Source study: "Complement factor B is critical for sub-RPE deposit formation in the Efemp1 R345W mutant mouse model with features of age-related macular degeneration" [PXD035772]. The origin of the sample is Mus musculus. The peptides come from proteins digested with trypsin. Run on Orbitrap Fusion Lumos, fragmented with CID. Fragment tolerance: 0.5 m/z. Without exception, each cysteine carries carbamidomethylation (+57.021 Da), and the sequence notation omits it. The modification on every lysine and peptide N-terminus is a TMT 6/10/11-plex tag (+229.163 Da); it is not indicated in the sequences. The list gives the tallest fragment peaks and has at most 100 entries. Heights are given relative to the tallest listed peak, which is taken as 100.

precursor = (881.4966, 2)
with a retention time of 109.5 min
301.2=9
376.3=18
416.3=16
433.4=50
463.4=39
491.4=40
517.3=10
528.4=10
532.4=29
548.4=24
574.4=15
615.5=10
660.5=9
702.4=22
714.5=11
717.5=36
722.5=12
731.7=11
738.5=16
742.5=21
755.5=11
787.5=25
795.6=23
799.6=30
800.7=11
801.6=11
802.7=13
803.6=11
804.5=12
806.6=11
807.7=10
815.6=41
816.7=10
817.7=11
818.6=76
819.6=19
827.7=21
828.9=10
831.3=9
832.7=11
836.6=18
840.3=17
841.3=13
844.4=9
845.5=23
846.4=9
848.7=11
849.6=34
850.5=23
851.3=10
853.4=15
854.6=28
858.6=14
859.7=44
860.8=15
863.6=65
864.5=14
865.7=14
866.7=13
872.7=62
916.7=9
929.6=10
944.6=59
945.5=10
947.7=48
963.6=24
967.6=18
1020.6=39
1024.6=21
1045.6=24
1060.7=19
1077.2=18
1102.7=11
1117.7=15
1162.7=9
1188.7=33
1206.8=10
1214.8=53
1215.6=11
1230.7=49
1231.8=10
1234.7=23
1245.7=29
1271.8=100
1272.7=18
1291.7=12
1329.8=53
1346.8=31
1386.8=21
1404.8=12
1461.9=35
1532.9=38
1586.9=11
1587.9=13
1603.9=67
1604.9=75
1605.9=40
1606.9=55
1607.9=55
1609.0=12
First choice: AW[Trp->Kynurenin]GPGLETGQVGK
ID confidence: 0.90
Modifications: oxidation to kynurenine on W2
Chemical formula: C73[13C]8H130N18[15N]2O23
Error: -2.3 ppm
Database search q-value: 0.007
Species: Mus musculus
Precursor neutral mass: 1760.979 Da
Annotation: 1271.8 -> y11 | 818.6 -> y6 | 872.7 -> p-H2O++ | 944.6 -> b7 | 1214.8 -> y10 | 1329.8 -> b11 | 433.4 -> y2 | 1230.7 -> b10 | 947.7 -> y7 | 815.6 -> b6 | 491.4 -> b2 | 463.4 -> a2 | 717.5 -> y5 | 1461.9 -> y12 | 532.4 -> y3 | 787.5 -> a6 | 548.4 -> b3 | 1045.6 -> b8 | 702.4 -> b5 | 1386.8 -> b12 | 1060.7 -> y8 | 819.6 -> y6 13C | 1272.7 -> y11 13C | 376.3 -> y1 | 1117.7 -> y9 | 1102.7 -> b9 | 801.6 -> y6-NH3 | 1215.6 -> y10 13C | 945.5 -> b7 13C | 816.7 -> b6 13C | 929.6 -> y7-H2O | 1231.8 -> b10 13C | 660.5 -> y4 | 301.2 -> b1